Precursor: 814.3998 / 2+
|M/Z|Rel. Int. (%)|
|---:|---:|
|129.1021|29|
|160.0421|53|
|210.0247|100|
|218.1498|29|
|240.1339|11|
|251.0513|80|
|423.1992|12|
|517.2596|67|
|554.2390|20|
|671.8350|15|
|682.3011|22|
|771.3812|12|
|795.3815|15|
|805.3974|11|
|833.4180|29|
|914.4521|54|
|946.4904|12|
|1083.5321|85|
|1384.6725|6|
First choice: IGDHMQIGMKPSDAK 0.99
Chemical formula: C68H114N20O22S2; Theoretical neutral mass: 1626.7858 Da; Explained intensity: 38%; Cleavages seen: 7 of 14
Labelled peaks: 129.1021 = y1-H2O; 218.1498 = y2; 423.1992 = b4; 517.2596 = y5; 554.2390 = b5; 671.8350 = y12 2+; 682.3011 = b6; 795.3815 = b7; 805.3974 = parent-H2O 2+; 833.4180 = y8

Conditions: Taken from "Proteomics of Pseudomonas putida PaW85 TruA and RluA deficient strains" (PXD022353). Biological source: Pseudomonas putida KT2440. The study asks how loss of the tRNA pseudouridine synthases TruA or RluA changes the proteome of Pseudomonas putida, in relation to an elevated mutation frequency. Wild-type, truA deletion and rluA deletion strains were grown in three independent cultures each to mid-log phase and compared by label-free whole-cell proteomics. Experimental condition: strain: PaW85 (KT2440 isogenic); material: whole cells; genotype: truA deletion; medium: M9 glucose + casamino acids; time: mid-log phase. The digest was prepared with trypsin. MS instrument: LTQ Orbitrap XL.